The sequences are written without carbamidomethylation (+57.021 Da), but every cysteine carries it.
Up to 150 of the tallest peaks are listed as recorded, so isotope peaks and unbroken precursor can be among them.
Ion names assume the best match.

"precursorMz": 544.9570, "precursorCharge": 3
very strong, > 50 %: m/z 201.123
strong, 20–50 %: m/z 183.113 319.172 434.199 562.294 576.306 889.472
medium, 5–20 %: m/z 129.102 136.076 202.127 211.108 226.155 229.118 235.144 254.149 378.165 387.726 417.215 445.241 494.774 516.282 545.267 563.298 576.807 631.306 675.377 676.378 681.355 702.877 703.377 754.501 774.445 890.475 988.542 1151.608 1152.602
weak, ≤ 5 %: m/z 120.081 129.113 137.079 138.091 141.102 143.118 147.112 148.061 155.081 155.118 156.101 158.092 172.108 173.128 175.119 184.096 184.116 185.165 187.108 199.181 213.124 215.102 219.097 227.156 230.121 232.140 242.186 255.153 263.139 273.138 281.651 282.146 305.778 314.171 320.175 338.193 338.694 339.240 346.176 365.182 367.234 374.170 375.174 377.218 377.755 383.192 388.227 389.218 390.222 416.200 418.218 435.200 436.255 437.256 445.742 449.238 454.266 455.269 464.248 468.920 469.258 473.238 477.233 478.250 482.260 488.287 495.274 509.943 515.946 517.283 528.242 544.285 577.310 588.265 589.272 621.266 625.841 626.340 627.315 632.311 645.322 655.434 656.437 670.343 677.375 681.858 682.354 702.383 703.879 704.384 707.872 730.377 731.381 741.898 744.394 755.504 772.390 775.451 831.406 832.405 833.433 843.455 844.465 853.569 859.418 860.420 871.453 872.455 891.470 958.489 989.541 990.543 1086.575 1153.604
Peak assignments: 129.11 = imm(R); 136.08 = imm(Y); 137.08 = imm(Y) 13C; 155.08 = internal-AT(-18.01); 155.12 = internal-T(-18.01)V-CO; 158.09 = y1-NH3; 175.12 = y1; 183.11 = internal-T(-18.01)V; 184.12 = internal-T(-18.01)V 13C; 187.11 = internal-VD-CO; 201.12 = a2; 202.13 = a2 13C; 211.11 = b2-H2O; 215.10 = internal-VD; 229.12 = b2; 230.12 = b2 13C; 232.14 = y2; 235.14 = internal-VY-CO; 242.19 = internal-LK; 254.15 = internal-AT(-18.01)V; 255.15 = internal-AT(-18.01)V 13C; 263.14 = internal-VY; 273.14 = y5-NH3(2+); 281.65 = y5(2+); 282.15 = b3-H2O; 314.17 = internal-VDV; 319.17 = y3; 320.18 = y3 13C; 338.19 = y6(2+); 338.69 = y6(2+) 13C; 346.18 = internal-T(-18.01)VY; 365.18 = b4-H2O; 367.23 = internal-LAT(-18.01)V; 378.17 = internal-YVD; 383.19 = b4; 387.73 = y7(2+); 388.23 = y7(2+) 13C; 417.22 = internal-AT(-18.01)VY; 418.22 = internal-AT(-18.01)VY 13C; 434.20 = y4; 435.20 = y4 13C; 445.24 = y8(2+); 445.74 = y8(2+) 13C; 454.27 = a5; 455.27 = a5 13C; 464.25 = b5-H2O; 468.92 = y13(3+); 469.26 = y13(3+) 13C; 477.23 = internal-VYVD; 482.26 = b5; 494.77 = y9(2+); 495.27 = y9(2+) 13C; 562.29 = y5; 563.30 = y5 13C; 576.31 = y10(2+); 576.81 = y10(2+) 13C; 577.31 = y10(2+) 13C2; 625.84 = y11(2+); 626.34 = y11(2+) 13C; 627.32 = b6-H2O; 645.32 = b6; 675.38 = y6; 676.38 = y6 13C; 677.38 = y6 13C2; 702.88 = y13(2+); 703.38 = y13(2+) 13C; 703.88 = y13(2+) 13C2; 704.38 = y13(2+) 13C3; 744.39 = b7; 774.45 = y7; 775.45 = y7 13C; 859.42 = b8; 860.42 = b8 13C; 889.47 = y8; 890.48 = y8 13C; 958.49 = b9; 988.54 = y9; 989.54 = y9 13C; 990.54 = y9 13C2; 1151.61 = y10; 1152.60 = y10 13C; 1153.60 = y10 13C2
Assignment: DLAT(-18.01)VYVDVLKDSGR
Estimated confidence: likely, 75%
Lower-ranked matches: anything else - long shot, 25%
Precursor neutral mass: 1631.849 Da

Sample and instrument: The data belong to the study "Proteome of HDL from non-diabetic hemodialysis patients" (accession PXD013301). Sample: Homo sapiens. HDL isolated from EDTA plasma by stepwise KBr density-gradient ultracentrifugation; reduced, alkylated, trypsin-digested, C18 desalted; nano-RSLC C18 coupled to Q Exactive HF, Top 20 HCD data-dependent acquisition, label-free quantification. Sample conditions: material: HDL from plasma; clinical group: healthy control (potential kidney donor). Cleaved with trypsin.